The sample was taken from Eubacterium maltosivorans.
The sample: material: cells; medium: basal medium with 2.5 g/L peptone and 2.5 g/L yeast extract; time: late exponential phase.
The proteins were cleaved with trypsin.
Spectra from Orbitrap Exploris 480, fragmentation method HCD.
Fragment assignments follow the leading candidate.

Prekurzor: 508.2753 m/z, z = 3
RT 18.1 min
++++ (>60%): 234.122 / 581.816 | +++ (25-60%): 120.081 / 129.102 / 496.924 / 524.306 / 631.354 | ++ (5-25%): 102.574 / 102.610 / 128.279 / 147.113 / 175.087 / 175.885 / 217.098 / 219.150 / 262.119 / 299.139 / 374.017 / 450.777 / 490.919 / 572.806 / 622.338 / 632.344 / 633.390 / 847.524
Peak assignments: 120.081 -> F immonium | 129.102 -> y1-H2O | 147.113 -> y1 | 234.122 -> a2 | 262.119 -> b2 | 524.306 -> y9++ | 581.816 -> y10++ | 631.354 -> y11++ | 633.390 -> y5 | 847.524 -> y7
Leading candidate: NFVDAETLKETKK [firm, 99%]
Modifications: none
Calculated monoisotopic mass: 1521.8039 Da
Error: +0.1 ppm
Explained intensity: 66%
From protein: D-3-phosphoglycerate dehydrogenase (CPZ25_016590, A0A4P9CDB3)
Protein's organism: Eubacterium maltosivorans
Observed mass: 1521.804 Da
Stretches of unproven order: N1-F2, A5-E6, T7-L8, K9-K12